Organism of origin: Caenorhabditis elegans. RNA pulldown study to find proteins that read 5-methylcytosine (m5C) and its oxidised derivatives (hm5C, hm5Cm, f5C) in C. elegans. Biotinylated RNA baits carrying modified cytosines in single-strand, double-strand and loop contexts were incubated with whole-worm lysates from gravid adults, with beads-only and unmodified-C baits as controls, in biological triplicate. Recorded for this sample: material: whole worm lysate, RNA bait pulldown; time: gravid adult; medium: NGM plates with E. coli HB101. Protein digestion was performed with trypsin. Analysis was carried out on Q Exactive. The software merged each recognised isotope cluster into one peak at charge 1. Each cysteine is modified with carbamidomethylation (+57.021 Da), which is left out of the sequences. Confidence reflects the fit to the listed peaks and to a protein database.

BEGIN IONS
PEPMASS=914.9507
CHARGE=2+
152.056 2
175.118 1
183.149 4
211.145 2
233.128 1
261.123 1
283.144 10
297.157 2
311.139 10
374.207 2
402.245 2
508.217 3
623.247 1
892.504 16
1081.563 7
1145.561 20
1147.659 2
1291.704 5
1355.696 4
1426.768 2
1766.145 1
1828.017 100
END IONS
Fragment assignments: y10 at 1145.561, b2 at 311.139, a2 at 283.144, y10-CH4SO at 1081.563, y12-CH4SO at 1291.704, y12 at 1355.696, y4 at 508.217, internal-YPL at 374.207, internal-PAQ at 297.157, y5 at 623.247, y1 at 175.118
Putative peptide: YFYPLPAQIIDGM[+15.9949]ER
Estimated confidence: very likely
Molecular formula: C85H125N19O24S | Calculated mass: 1827.8866 Da | Precursor error: +0.2 ppm | Intensity explained: 33% | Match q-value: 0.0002 | Protein match: Thioredoxin domain-containing protein (txdc-12.2, Q9N5S7) | Protein's organism: Caenorhabditis elegans | Precursor neutral mass: 1827.887 Da